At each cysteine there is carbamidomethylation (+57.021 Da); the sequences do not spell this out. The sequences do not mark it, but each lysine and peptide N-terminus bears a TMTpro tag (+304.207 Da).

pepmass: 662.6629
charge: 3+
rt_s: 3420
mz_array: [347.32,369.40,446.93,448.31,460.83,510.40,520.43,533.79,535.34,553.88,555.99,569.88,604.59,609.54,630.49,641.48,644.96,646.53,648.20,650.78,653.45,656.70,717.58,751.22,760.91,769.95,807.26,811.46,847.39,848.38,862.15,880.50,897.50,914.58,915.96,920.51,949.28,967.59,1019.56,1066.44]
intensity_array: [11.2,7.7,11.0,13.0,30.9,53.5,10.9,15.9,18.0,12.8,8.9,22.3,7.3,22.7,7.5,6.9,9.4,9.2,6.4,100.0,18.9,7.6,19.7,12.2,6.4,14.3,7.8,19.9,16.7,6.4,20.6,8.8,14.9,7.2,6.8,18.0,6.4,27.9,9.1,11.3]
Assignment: LCDNIVSESESTTAR
Certainty: 0.99
Also possible: nothing close
Modified residues: only the fixed ones
Chemical formula: C74[13C]7H137N21[15N]2O32S
Calculated monoisotopic mass: 1984.9696 Da
Cleavages seen: 8 of 14
From protein: A-kinase anchor protein 13 (AKAP13, Q12802)
Protein positions: 682-696
Observed mass: 1984.967 Da
Peak annotations: 347.32 y3 | 448.31 y4 | 460.83 b5^2 | 510.40 b6^2 | 533.79 y10^2 | 535.34 y5 | 553.88 b7^2 | 609.54 b8-H2O^2 | 656.70 p-H2O^3 | 717.58 b10-H2O^2 | 751.22 y7 | 760.91 b11-H2O^2 | 769.95 b11^2 | 807.26 b4 | 811.46 b12-H2O^2 | 862.15 b13-H2O^2 | 880.50 y8 | 897.50 b14-H2O^2 | 920.51 b5 | 967.59 y9 | 1019.56 b6 | 1066.44 y10

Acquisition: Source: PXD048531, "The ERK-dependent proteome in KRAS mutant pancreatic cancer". The sample was obtained from Homo sapiens. Experimental condition: material: cultured cells; health: pancreatic ductal adenocarcinoma (KRAS mutant); extract: total peptides (global proteome); multiplexed conditions: SCH772984 1 uM vs vehicle (DMSO), 1 h and 24 h; fraction: 8. For digestion, trypsin was used. These are CID spectra acquired on Orbitrap Fusion Lumos. Fragment m/z values are accurate only to about 0.5.